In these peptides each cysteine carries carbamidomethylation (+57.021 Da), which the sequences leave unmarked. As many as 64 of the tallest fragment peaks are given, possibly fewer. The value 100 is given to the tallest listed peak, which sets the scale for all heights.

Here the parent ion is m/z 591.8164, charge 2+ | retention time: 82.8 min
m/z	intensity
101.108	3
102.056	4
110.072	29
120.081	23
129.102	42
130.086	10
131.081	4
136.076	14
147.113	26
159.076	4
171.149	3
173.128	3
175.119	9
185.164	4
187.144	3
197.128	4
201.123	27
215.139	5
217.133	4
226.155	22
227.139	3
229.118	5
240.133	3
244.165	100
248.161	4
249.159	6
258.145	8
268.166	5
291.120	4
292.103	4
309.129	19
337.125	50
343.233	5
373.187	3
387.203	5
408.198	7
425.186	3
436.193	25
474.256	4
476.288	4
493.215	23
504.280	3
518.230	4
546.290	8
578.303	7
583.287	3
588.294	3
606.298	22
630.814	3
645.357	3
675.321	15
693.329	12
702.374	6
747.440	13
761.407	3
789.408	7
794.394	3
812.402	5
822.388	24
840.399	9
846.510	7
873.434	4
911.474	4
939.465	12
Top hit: (fo)-NGHVGISFVPK (strong)
Mods: formylation on the N-terminus | Theoretical neutral mass: 1181.6193 Da | From protein: Filamin-A (Flna, Q8BTM8) | Position in protein: 2004-2014 | Order not fixed by the main ion series: N1-H3
Fragment ions:
147.113  y(1) +K
244.165  y(2) +P
343.233  y(3) +V
747.440  y(7)
846.510  y(8) +V
337.125  b(3) +(fo)-NGH
436.193  b(4) +V
493.215  b(5) +G
606.298  b(6) +I
693.329  b(7) +S
840.399  b(8) +F
939.465  b(9) +V
129.102  y(1)-H2O
130.086  y(1)-NH3
226.155  y(2)-H2O
227.139  y(2)-NH3
588.294  b(6)-H2O
675.321  b(7)-H2O
822.388  b(8)-H2O
309.129  a(3)
408.198  a(4)
578.303  a(6)
812.402  a(8)
911.474  a(9)
173.128  IS-CO internal
197.128  VP internal
201.123  IS internal
240.133  GIS-H2O internal
258.145  GIS internal
101.108  imm(K)
110.072  imm(H)
120.081  imm(F)

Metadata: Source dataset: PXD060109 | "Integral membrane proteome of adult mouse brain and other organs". The sample analysed here came from Mus musculus. Conditions of this sample: genotype: wild type; material: spleen; extract: integral membrane fraction (carbonate-extracted); time: adult. Digestion of the proteins employed trypsin.